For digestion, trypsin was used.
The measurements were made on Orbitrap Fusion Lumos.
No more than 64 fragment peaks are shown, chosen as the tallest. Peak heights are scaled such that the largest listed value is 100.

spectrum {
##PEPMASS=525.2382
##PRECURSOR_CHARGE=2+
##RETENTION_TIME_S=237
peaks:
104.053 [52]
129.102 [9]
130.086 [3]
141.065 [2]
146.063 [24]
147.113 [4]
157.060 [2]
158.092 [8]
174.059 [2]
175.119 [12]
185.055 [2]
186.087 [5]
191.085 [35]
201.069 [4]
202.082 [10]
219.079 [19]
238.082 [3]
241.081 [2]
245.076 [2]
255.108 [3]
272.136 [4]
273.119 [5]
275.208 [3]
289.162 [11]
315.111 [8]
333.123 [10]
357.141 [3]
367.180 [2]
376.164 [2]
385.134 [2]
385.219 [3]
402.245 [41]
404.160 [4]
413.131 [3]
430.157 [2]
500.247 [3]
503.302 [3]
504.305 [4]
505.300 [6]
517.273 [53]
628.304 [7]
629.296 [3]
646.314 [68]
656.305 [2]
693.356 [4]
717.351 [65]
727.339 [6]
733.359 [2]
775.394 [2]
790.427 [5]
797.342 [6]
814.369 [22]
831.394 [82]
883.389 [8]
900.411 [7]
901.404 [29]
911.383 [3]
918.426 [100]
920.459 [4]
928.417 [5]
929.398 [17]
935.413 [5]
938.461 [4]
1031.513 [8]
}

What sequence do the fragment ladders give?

A precursor at m/z 525.2382 with charge 2+ means a neutral mass of 1048.462 Da.

y series from the C-terminal end, starting value H2O + H+ (19.018):
y1 175.119: +156.101 = R
y2 289.162: +114.043 = N
y3 402.245: +113.083 = L/I
y4 517.273: +115.028 = D
y5 646.314: +129.041 = E
y6 717.351: +71.037 = A
y7 831.394: +114.043 = N
y8 918.426: +87.032 = S
How far from the last y ion to MH+? 131.04 = M

b series (read from the N-terminus; start 1.007, a proton):
b2 219.079: +218.072 = a gap that could be A + M(+15.99), or M + S
b3 333.123: +114.044 = N
b4 404.160: +71.037 = A

Peptide: MSNAEDLNR | calculated mass: 1048.461 Da. Caveat: nothing in these steps tells L from I.

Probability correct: 99%
Peak identities: 175.119 is y1 +R, 289.162 is y2 +N, 402.245 is y3 +L, 517.273 is y4 +D, 646.314 is y5 +E, 717.351 is y6 +A, 831.394 is y7 +N, 918.426 is y8 +S, 219.079 is b2 +MS, 333.123 is b3 +N, 404.160 is b4 +A, 158.092 is y1-17, 272.136 is y2-17, 385.219 is y3-17, 500.247 is y4-17, 628.304 is y5-18, 814.369 is y7-17, 900.411 is y8-18, 901.404 is y8-17, 201.069 is b2-18, 315.111 is b3-18, 191.085 is a2, 376.164 is a4, 186.087 is NA internal, 202.082 is SN internal, 245.076 is ED internal, 255.108 is SNA-18 internal, 273.119 is SNA internal, 430.157 is NAED internal, 104.053 is Imm-M